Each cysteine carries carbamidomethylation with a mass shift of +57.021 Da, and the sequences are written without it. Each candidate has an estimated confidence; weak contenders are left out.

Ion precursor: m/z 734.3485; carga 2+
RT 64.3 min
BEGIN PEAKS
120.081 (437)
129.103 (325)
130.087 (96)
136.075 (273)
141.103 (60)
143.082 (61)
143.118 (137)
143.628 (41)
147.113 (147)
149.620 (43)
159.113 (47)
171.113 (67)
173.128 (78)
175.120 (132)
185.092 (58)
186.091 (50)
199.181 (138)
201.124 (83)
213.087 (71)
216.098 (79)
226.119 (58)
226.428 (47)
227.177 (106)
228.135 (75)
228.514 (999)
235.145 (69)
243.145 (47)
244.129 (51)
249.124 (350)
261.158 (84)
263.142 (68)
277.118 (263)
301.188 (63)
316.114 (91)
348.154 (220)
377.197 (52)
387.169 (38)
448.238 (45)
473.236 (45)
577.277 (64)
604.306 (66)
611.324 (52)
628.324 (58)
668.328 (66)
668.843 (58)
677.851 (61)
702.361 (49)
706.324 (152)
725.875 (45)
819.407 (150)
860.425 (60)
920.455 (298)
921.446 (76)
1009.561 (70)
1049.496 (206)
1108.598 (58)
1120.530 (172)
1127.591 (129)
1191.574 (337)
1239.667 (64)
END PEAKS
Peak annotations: y(1) +R = 175.120, y(3) +AM = 377.197, y(4) +A = 448.238, y(5) +E = 577.277, y(6) +E = 706.324, y(7) +L = 819.407, y(8) +T = 920.455, y(9) +E = 1049.496, y(10) +A = 1120.530, y(11) +A = 1191.574, b(2) +FE = 277.118, b(3) +A = 348.154, a(2) = 249.124, immonium F = 120.081
Hits:
- FEAAETLEEAAMR (confidence 90%)
Modifications: none
Molecular formula: C62H98N16O23S
Theoretical neutral mass: 1466.6711 Da
Matched intensity: 38%
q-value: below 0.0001

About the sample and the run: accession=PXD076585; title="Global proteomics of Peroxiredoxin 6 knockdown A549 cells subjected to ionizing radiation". The sample originates from Homo sapiens. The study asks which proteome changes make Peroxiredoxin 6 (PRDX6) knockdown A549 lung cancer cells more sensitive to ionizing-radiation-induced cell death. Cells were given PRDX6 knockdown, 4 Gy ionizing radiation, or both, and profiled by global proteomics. Conditions of this sample: strain: A549; material: cells. Digestion of the proteins employed trypsin. Precursors were fragmented using HCD; instrument: Orbitrap Exploris 480.